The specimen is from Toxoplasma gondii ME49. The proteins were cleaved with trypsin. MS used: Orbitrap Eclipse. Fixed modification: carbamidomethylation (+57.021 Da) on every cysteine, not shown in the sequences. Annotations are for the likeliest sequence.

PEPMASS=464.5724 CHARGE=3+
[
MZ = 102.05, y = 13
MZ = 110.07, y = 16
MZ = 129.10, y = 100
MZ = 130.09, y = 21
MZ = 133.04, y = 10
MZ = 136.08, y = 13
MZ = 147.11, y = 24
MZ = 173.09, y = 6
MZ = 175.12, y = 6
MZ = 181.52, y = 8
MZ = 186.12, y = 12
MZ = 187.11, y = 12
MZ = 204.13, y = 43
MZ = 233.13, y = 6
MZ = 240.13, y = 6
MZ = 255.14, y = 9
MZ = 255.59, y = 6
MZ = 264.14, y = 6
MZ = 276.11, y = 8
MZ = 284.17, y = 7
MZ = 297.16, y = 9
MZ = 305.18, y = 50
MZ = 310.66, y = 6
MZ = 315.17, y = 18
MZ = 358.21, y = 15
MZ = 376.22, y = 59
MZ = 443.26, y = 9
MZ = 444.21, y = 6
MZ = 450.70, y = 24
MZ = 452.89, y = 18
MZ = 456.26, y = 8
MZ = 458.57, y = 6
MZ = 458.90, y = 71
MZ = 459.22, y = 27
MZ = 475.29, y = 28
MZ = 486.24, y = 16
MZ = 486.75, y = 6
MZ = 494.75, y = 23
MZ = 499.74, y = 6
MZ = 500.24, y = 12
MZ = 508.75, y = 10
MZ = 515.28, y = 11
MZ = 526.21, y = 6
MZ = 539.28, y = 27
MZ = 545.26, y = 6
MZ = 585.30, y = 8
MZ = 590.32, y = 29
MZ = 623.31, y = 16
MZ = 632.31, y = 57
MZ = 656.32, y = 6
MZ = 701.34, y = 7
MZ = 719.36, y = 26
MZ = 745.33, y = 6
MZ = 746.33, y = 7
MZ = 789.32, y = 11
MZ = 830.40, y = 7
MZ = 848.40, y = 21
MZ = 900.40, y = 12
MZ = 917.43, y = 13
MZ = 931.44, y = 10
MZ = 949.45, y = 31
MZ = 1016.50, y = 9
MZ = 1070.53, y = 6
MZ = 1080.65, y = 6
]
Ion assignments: 147.11: y1 | 204.13: y2 | 305.18: y3 | 376.22: y4 | 475.29: y5 | 590.32: y6 | 719.36: y7 | 848.40: y8 | 949.45: y9 | 539.28: y10++ | 632.31: y12++ | 186.12: b2 | 315.17: b3 | 443.26: b4 | 917.43: b8 | 459.22: b8++ | 1016.50: b9 | 508.75: b9++ | 623.31: b12++ | 129.10: y1-H2O | 130.09: y1-NH3 | 187.11: y2-NH3 | 358.21: y4-H2O | 701.34: y7-H2O | 830.40: y8-H2O | 931.44: y9-H2O | 297.16: b3-H2O | 264.14: b5-NH3++ | 656.32: b6-NH3 | 900.40: b8-NH3 | 450.70: b8-NH3++ | 499.74: b9-H2O++ | 500.24: b9-NH3++ | 458.57: p-H2O+++ | 458.90: p-NH3+++ | 173.09: int AT | 102.05: immonium E
ID: KGEKTEEDVATGK
Conf.: 0.99
Modifications: none; Chemical formula: C57H98N16O24; Monoisotopic mass: 1390.6940 Da; Precursor error: +1.0 ppm; Matched intensity: 78%; Bond coverage: 12 of 12; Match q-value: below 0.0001; Protein: Uncharacterized protein (TGME49_286600, S8FBH9); Neutral mass: 1390.695 Da